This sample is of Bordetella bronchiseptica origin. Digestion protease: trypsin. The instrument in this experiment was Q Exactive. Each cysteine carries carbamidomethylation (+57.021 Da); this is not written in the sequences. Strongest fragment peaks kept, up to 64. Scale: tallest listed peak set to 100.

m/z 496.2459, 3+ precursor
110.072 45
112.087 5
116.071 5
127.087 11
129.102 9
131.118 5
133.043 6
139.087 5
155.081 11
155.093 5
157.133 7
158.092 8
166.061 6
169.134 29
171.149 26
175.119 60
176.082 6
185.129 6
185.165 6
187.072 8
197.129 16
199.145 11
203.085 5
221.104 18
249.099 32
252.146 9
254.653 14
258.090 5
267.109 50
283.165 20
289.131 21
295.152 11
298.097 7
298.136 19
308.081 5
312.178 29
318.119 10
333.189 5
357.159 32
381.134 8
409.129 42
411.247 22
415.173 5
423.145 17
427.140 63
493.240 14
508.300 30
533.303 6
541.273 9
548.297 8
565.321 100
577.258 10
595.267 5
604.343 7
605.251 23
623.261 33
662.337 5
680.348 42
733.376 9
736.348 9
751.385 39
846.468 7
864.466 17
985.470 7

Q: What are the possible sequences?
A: EHCPVLADGPVHR
Match confidence: 0.99
Lower-ranked matches: n/a

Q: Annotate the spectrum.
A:
110.072 → imm(H)
112.087 → imm(R-NH3)
127.087 → int. GP-CO
133.043 → imm(C(cam))
155.081 → int. GP
157.133 → int. LA-CO
158.092 → y1-NH3
169.134 → int. PV-CO
175.119 → y1
185.129 → int. LA
187.072 → int. AD
197.129 → int. PV
249.099 → b2-H2O
254.653 → y4^2+
258.090 → int. CP
267.109 → b2
283.165 → y5^2+
295.152 → y2-NH3
298.097 → int. HC
312.178 → y2
357.159 → int. CPV
409.129 → b3-H2O
411.247 → y3
427.140 → b3
508.300 → y4
548.297 → y5-NH3
565.321 → y5
595.267 → a5
605.251 → b5-H2O
623.261 → b5
662.337 → y6-H2O
680.348 → y6
733.376 → y7-H2O
736.348 → b6
751.385 → y7
864.466 → y8
Likely interfering peptide: RPDATPATAATVASR/3 at m/z 495.60, with y3 333.189, y5 533.303, b5 541.273, y6 604.343